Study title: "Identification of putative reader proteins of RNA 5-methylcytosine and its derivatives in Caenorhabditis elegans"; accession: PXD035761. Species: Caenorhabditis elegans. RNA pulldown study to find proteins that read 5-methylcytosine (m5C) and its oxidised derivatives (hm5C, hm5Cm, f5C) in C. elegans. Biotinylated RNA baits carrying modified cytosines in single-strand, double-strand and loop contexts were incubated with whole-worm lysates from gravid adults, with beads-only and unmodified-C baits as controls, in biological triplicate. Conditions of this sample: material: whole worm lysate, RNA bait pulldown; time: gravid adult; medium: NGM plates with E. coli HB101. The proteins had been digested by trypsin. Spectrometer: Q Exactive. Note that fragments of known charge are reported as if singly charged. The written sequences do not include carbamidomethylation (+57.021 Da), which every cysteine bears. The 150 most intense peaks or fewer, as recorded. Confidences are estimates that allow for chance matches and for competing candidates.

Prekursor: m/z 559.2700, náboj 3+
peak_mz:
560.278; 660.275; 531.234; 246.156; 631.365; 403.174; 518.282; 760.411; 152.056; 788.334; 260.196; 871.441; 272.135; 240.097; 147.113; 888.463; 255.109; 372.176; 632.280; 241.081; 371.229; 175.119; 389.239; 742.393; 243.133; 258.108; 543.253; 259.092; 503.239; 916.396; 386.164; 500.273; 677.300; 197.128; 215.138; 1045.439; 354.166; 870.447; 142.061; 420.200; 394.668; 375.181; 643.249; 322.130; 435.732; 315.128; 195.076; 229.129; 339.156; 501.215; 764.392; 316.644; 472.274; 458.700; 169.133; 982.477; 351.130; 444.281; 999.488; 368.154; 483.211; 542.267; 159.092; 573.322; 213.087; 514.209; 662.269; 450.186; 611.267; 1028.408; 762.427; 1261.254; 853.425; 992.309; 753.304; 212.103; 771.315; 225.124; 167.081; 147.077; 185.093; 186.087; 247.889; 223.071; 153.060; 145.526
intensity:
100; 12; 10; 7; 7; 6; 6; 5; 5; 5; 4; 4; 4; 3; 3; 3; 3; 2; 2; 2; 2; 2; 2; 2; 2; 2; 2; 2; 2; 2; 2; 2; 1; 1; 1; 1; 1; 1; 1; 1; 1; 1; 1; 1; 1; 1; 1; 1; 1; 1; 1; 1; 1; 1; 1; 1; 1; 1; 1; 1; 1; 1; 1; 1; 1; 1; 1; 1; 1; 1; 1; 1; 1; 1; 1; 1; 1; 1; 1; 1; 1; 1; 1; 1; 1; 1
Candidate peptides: {"DRMQEQQEIEELK": "99%"}
Elemental formula: C68H114N20O27S
Theoretical neutral mass: 1674.7883 Da
Explained intensity: 46%
Cleavages seen: 11 of 12
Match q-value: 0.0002
From protein: RRM domain-containing protein (rbm-25, H2L2D0)
Precursor neutral mass: 1674.788 Da
Stretches of unproven order: D1-R2
Identified fragments: y_1 = 147.113 | EI-CO internal = 215.138 | EI-H2O internal = 225.124 | QE-H2O internal = 240.097 | EE-H2O internal = 241.081 | EI internal = 243.133 | b_2-NH3 = 255.109 | QE internal = 258.108 | EE internal = 259.092 | y_2 = 260.196 | b_2 = 272.135 | b_5-NH3^2+ = 322.130 | EIE-H2O internal = 354.166 | QEQ-H2O internal = 368.154 | y_3-H2O = 371.229 | EIE internal = 372.176 | a_3 = 375.181 | QEQ internal = 386.164 | y_3 = 389.239 | b_6^2+ = 394.668 | b_3 = 403.174 | y_7-H2O^2+ = 435.732 | b_7-NH3^2+ = 450.186 | b_7^2+ = 458.700 | y_4-H2O = 500.273 | EIEE internal = 501.215 | a_4 = 503.239 | b_4-NH3 = 514.209 | y_4 = 518.282 | b_4 = 531.234 | y_5 = 631.365 | a_5 = 632.280 | b_5-NH3 = 643.249 | b_5 = 660.275 | y_6-H2O = 742.393 | y_6 = 760.411 | b_6-NH3 = 771.315 | b_6 = 788.334 | y_7-H2O = 870.447 | y_7-NH3 = 871.441 | y_7 = 888.463 | b_7 = 916.396 | y_8-NH3 = 999.488 | b_8-NH3 = 1028.408 | b_8 = 1045.439